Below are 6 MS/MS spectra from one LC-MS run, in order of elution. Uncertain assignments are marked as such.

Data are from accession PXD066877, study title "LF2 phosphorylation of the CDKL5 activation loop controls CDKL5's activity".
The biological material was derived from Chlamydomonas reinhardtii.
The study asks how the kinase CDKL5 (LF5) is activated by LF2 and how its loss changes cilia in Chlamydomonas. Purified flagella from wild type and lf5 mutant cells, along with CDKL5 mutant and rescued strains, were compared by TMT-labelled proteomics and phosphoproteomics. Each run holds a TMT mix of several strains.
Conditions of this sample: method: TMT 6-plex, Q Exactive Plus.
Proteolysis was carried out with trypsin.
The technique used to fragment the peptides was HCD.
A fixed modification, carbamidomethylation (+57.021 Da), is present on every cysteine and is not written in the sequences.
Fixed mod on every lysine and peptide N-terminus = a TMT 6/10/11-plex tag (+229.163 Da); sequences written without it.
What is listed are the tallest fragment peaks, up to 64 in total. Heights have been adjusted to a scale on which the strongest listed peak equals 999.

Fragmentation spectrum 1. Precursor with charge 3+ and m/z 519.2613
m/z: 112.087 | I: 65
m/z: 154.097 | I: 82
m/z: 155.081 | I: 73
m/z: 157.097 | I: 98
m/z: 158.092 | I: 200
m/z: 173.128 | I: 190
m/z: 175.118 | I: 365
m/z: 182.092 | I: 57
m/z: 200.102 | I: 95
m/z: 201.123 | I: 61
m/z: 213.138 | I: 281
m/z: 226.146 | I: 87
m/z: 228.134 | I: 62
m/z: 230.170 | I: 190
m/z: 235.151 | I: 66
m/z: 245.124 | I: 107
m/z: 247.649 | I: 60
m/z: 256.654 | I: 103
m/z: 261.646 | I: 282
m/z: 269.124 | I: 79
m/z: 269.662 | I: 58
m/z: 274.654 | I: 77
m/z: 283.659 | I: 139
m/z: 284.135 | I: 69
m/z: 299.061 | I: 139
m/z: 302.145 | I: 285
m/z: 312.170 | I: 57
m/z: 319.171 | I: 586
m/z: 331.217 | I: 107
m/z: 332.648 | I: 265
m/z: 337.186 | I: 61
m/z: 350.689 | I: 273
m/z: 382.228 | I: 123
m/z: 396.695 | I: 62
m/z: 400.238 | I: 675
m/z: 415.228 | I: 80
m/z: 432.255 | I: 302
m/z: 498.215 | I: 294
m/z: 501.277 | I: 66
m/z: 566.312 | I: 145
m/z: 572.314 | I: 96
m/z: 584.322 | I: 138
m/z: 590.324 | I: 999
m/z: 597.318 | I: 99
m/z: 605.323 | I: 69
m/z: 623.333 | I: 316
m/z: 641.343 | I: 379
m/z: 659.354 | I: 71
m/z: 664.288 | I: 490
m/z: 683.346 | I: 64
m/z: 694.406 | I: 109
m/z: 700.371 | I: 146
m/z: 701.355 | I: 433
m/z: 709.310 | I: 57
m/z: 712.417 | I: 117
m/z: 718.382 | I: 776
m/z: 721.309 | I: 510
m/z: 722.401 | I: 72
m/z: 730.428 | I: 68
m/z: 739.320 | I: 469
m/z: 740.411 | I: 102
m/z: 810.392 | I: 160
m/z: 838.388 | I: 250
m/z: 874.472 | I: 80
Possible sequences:
* TS[Phospho]PSGVQASIGSR, firm
PTMs: phosphorylation on S2; Bond coverage: 9 of 12; Source protein: Uncharacterized protein (CHLRE_01g009500v5, A0A2K3E5B6); Measured neutral mass: 1554.762 Da
Matched peaks: 175.118 -> y1; 319.171 -> y3; 432.255 -> y4; 590.324 -> y6; 718.382 -> y7; 874.472 -> y9; 331.217 -> b1; 498.215 -> b2; 739.320 -> b5; 838.388 -> b6; 158.092 -> y1-NH3; 245.124 -> y2-NH3; 302.145 -> y3-NH3; 415.228 -> y4-NH3; 501.277 -> y5-H2O; 572.314 -> y6-H2O; 700.371 -> y7-H2O; 701.355 -> y7-NH3; 350.689 -> y7-H2O(2+); 400.238 -> b2-H3PO4; 584.322 -> b4-H3PO4; 664.288 -> b4-H2O; 641.343 -> b5-H3PO4; 721.309 -> b5-H2O; 740.411 -> b6-H3PO4; 810.392 -> a6; 157.097 -> internal GV; 173.128 -> internal SI-CO; 200.102 -> internal QA; 201.123 -> internal SI; 228.134 -> internal VQ; 112.087 -> imm. R-NH3; 230.170 -> cleaved tag

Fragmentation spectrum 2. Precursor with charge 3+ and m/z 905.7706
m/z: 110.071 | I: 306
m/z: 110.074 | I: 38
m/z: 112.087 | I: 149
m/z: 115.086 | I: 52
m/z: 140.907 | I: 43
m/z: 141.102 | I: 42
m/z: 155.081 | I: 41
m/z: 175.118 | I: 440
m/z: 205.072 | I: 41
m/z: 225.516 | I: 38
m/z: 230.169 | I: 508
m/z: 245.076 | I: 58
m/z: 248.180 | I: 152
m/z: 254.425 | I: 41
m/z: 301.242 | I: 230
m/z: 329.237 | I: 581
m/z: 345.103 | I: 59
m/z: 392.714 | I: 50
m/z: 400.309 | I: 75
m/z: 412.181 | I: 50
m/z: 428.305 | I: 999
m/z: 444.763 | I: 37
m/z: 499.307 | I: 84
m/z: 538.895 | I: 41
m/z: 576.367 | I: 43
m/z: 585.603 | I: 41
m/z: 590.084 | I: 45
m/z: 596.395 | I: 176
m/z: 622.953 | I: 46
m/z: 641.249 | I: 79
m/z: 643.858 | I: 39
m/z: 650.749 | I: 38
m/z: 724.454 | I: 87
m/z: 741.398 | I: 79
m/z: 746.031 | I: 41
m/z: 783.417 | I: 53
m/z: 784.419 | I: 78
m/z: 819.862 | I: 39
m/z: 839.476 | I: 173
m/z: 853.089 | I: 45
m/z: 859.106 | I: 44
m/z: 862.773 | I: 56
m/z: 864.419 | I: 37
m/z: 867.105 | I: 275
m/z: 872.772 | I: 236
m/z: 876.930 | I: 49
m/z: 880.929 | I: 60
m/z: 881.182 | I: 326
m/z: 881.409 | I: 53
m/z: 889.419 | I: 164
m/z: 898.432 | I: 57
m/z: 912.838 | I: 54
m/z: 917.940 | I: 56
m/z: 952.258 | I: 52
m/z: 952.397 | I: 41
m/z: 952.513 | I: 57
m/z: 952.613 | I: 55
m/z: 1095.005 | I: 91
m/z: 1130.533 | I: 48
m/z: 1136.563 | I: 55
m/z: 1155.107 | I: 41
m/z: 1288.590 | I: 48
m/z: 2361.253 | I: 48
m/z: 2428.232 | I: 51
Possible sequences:
* VVPAQDGGDEAAVAAHDAGSS[Phospho]PARR at M+2, fair
* VVPAQDGGDEAAVAAHDAGS[Phospho]SPARR at M+2, speculative
The site of the modification is ambiguous.
Source protein: PF6 protein (CHLRE_10g434400v5, Q9ATK5); Measured neutral mass: 2714.290 Da (M+2 peak)
Matched peaks, taking the likeliest candidate: 175.118 -> y1; 499.307 -> y4; 329.237 -> b1; 428.305 -> b2; 596.395 -> b4; 724.454 -> b5; 839.476 -> b6; 783.417 -> y8-H3PO4; 301.242 -> a1; 400.309 -> a2; 245.076 -> internal DE; 345.103 -> internal DGGD; 412.181 -> internal PAQD; 110.071 -> imm. H; 112.087 -> imm. R-NH3; 230.169 -> cleaved tag; 784.419 -> y8-H3PO4 13C

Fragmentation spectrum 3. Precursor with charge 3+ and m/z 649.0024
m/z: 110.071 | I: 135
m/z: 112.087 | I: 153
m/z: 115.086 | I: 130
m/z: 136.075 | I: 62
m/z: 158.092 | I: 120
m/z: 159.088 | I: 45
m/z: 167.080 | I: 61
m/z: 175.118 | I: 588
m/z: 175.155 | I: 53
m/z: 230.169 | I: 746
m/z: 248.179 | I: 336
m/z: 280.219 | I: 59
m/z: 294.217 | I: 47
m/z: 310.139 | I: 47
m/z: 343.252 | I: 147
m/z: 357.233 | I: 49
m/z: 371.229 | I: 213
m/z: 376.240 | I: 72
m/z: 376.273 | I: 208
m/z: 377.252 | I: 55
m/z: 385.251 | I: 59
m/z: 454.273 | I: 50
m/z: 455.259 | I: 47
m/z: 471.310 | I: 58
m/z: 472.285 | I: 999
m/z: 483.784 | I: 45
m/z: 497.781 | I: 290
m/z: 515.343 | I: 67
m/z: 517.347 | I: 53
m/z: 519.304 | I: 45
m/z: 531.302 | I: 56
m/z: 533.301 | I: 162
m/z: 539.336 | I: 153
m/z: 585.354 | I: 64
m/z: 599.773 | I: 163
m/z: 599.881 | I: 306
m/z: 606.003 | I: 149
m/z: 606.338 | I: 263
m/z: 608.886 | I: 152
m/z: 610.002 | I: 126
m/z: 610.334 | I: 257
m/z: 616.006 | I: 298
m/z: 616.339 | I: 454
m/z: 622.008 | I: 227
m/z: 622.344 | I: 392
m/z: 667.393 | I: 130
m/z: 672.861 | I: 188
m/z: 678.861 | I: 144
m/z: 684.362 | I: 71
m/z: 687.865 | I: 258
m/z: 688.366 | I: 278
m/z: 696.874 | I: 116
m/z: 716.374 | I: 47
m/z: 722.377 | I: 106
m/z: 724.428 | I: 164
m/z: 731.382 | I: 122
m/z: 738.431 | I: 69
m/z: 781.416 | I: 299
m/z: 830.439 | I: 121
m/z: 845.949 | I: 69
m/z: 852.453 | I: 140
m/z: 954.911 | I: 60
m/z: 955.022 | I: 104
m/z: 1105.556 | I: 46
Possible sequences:
* LQGGRPSS[Phospho]APPDSPIR at M+1, good
* LQGGRPS[Phospho]SAPPDSPIR at M+1, speculative
The site of the modification is ambiguous.
PTMs: phosphorylation on S8; Bond coverage: 10 of 15; Source protein: non-specific serine/threonine protein kinase (CHLRE_02g107800v5, A0A2K3E2S1); Measured neutral mass: 1943.985 Da (M+1 peak)
Matched peaks, taking the likeliest candidate: 175.118 -> y1; 385.251 -> y3; 472.285 -> y4; 684.362 -> y6; 781.416 -> y7; 852.453 -> y8; 343.252 -> b1; 471.310 -> b2; 585.354 -> b4; 371.229 -> b5(2+); 158.092 -> y1-NH3; 454.273 -> y4-H2O; 455.259 -> y4-NH3; 1105.556 -> y11-H3PO4; 724.428 -> b5-NH3; 497.781 -> b8-H3PO4(2+); 533.301 -> b9-H3PO4(2+); 687.865 -> b12-H3PO4(2+); 731.382 -> b13-H3PO4(2+); 616.006 -> precursor-H3PO4(3+); 310.139 -> internal PPD; 112.087 -> imm. R-NH3; 230.169 -> cleaved tag; 616.339 -> precursor-H3PO4(3+) 13C; 688.366 -> b12-H3PO4(2+) 13C

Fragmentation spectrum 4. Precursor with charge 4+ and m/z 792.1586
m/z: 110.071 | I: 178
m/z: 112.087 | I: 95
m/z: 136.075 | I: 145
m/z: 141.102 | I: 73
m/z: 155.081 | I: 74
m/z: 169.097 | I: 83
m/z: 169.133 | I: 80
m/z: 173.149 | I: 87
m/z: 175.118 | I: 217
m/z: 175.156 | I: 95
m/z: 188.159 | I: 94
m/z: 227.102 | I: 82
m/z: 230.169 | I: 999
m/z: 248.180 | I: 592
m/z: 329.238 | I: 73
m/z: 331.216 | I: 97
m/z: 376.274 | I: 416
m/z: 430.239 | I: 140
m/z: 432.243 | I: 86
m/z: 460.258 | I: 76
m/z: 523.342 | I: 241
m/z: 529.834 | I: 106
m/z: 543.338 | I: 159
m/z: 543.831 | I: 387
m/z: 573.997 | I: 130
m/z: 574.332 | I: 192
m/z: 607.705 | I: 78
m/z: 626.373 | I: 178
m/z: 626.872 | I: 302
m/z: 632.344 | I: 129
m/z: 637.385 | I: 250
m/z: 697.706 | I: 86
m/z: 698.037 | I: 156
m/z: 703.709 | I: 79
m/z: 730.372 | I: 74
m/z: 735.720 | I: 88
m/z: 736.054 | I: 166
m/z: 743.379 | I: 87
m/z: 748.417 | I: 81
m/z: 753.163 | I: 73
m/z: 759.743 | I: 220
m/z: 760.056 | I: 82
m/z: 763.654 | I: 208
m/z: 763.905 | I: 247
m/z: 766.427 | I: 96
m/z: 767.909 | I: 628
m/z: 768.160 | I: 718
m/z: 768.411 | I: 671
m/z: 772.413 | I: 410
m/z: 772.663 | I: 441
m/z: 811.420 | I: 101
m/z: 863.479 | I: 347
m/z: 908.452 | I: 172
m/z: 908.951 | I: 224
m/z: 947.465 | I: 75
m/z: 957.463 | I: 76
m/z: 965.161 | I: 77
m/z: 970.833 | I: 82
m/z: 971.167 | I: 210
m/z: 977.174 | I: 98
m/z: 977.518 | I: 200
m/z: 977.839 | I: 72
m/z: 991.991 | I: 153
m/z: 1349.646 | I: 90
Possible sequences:
* TQ[Deamidated]TAPKPS[Phospho]PVRDPCNNPENFK, good
PTMs: deamidation on Q2 and phosphorylation on S8; Bond coverage: 11 of 20; Source protein: EF-hand domain-containing protein (CHLRE_10g466650v5, A8I1S7); Measured neutral mass: 3164.605 Da
Matched peaks: 376.274 -> y1; 523.342 -> y2; 637.385 -> y3; 766.427 -> y4; 863.479 -> y5; 432.243 -> y5(2+); 977.518 -> y6; 908.452 -> y13(2+); 331.216 -> b1; 460.258 -> b2; 632.344 -> b4; 543.831 -> b6(2+); 748.417 -> y4-H2O; 626.872 -> b8-H3PO4(2+); 112.087 -> imm. R-NH3; 230.169 -> cleaved tag; 908.951 -> y13(2+) 13C

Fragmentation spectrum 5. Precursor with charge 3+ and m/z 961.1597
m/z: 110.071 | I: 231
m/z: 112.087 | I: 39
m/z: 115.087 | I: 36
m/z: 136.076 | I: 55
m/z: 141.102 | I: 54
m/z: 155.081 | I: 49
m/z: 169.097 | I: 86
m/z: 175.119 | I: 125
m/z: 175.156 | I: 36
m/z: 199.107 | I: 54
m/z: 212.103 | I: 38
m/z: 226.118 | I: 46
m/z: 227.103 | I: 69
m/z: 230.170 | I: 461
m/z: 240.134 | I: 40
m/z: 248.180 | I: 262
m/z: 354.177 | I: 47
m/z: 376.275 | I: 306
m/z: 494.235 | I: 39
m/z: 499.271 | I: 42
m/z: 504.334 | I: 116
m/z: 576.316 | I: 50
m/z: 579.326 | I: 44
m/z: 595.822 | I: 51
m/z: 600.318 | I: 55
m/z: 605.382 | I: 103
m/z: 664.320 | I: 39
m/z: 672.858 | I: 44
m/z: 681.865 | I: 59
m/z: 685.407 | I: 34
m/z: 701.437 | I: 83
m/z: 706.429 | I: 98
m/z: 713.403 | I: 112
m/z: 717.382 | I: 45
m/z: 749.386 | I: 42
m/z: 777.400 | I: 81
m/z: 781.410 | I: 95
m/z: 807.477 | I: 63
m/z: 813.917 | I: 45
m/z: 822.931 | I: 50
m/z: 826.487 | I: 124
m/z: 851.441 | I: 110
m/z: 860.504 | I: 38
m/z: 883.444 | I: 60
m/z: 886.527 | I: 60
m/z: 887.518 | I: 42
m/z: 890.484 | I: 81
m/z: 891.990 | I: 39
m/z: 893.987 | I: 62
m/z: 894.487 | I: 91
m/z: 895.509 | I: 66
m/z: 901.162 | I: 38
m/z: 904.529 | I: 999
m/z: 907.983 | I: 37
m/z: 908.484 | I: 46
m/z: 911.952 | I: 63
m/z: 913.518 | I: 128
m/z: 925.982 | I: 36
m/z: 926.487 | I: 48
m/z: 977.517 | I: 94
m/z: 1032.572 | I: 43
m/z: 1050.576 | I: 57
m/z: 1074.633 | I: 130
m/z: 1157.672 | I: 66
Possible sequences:
* M[Oxidation]GETILSHTGPGAQT[Phospho]GIPTTTQK at M+1, good
* M[Oxidation]GETILSHT[Phospho]GPGAQTGIPTTTQK at M+1, speculative
The site of the modification is ambiguous.
PTMs: oxidation on M1 and phosphorylation on T15; Bond coverage: 12 of 22; Source protein: Uncharacterized protein (CHLRE_11g469000v5, A8JC52); Measured neutral mass: 2880.457 Da (M+1 peak)
Matched peaks, taking the likeliest candidate: 376.275 -> y1; 504.334 -> y2; 605.382 -> y3; 706.429 -> y4; 807.477 -> y5; 904.529 -> y6; 1074.633 -> y8; 664.320 -> b4; 777.400 -> b5; 890.484 -> b6; 977.517 -> b7; 749.386 -> b13(2+); 1157.672 -> y9-H3PO4; 499.271 -> b3-CH4SO; 600.318 -> b4-CH4SO; 713.403 -> b5-CH4SO; 826.487 -> b6-CH4SO; 913.518 -> b7-CH4SO; 1050.576 -> b8-CH4SO; 883.444 -> b16-H3PO4(2+); 155.081 -> internal GP; 199.107 -> internal PT; 212.103 -> internal GPG; 226.118 -> internal PGA; 354.177 -> internal PGAQ; 110.071 -> imm. H; 230.170 -> cleaved tag

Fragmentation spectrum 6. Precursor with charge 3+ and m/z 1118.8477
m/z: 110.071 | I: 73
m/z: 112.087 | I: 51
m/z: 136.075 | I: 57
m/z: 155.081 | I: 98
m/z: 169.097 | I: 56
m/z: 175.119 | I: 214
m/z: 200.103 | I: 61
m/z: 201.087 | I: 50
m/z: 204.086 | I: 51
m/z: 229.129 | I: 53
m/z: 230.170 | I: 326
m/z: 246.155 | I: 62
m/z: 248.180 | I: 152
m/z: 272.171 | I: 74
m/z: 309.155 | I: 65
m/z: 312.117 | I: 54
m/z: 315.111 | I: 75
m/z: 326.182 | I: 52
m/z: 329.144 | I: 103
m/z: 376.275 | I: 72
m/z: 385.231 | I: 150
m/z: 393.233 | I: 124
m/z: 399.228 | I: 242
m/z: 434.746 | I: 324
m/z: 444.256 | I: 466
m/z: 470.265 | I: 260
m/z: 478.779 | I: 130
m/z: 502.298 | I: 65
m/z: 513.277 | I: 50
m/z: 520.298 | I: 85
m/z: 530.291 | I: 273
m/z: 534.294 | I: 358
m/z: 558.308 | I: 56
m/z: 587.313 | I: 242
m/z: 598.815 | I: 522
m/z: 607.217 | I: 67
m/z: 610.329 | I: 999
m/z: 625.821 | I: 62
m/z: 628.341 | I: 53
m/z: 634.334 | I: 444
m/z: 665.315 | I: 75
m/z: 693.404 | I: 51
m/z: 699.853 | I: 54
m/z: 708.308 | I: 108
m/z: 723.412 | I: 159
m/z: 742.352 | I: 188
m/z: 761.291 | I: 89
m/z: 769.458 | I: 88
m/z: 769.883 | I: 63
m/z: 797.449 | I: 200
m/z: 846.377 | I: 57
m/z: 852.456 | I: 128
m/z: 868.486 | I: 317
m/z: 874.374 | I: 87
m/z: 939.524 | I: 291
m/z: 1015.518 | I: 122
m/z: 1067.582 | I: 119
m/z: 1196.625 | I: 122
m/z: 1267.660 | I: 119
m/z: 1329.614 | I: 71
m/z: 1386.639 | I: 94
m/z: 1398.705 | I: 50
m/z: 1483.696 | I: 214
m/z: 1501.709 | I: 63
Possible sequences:
* YHGPLAAQEAMGTESPGPGCYELPS[Phospho]PTAR at M+1, firm
PTMs: phosphorylation on S25; Bond coverage: 14 of 28; Source protein: Uncharacterized protein (CHLRE_12g538050v5, A0A2K3D5A7); Measured neutral mass: 3353.521 Da (M+1 peak)
Matched peaks: 175.119 -> y1; 246.155 -> y2; 444.256 -> y4; 708.308 -> y6; 393.233 -> b1; 530.291 -> b2; 587.313 -> b3; 797.449 -> b5; 399.228 -> b5(2+); 868.486 -> b6; 434.746 -> b6(2+); 939.524 -> b7; 470.265 -> b7(2+); 1067.582 -> b8; 534.294 -> b8(2+); 1196.625 -> b9; 598.815 -> b9(2+); 1267.660 -> b10; 634.334 -> b10(2+); 1398.705 -> b11; 699.853 -> b11(2+); 229.129 -> y2-NH3; 513.277 -> y5-H3PO4; 610.329 -> y6-H3PO4; 723.412 -> y7-H3PO4; 852.456 -> y8-H3PO4; 1015.518 -> y9-H3PO4; 1329.614 -> y12-H3PO4; 665.315 -> y12-H3PO4(2+); 1386.639 -> y13-H3PO4; 1483.696 -> y14-H3PO4; 742.352 -> y14-H3PO4(2+); 625.821 -> b10-NH3(2+); 769.883 -> b13-H2O(2+); 502.298 -> a2; 769.458 -> a5; 155.081 -> internal GP; 200.103 -> internal AQ; 201.087 -> internal EA; 309.155 -> internal PGPG; 315.111 -> internal PGC; 329.144 -> internal AQE; 607.217 -> internal PGCYE; 110.071 -> imm. H; 112.087 -> imm. R-NH3; 136.075 -> imm. Y; 230.170 -> cleaved tag